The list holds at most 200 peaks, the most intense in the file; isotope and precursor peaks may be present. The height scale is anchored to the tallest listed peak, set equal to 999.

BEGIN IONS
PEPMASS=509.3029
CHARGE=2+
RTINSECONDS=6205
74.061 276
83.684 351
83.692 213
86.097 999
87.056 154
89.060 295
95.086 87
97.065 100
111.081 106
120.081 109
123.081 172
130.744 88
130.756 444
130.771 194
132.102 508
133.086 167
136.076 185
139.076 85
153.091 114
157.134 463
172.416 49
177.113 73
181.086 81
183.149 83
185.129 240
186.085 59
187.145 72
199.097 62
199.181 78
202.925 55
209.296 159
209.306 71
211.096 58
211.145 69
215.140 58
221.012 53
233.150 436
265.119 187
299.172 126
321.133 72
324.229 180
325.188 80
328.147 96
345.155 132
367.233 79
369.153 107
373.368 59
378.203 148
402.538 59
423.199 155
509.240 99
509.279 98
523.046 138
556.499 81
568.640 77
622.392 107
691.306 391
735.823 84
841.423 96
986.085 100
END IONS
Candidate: ALNPLIYTL
Confidence: 50%
Next best: ALNPILYTL (50%)
The sequence fits with Ile and with Leu.
Annotation (first sequence): 74.061 imm T, 86.097 imm L/I, 87.056 imm N, 132.102 y1, 136.076 imm Y, 157.134 a2, 185.129 b2, 215.140 y2-18, 233.150 y2, 299.172 b3, 324.229 int PLI, 325.188 int LNP, 378.203 y3-18, 622.392 b6

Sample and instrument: The sample was taken from Homo sapiens. The sample: material: leukemic blasts; clinical group: acute myeloid leukemia; extract: MHC class I peptides. No digest: the peptides were measured without adding a protease. MS used: Q Exactive HF.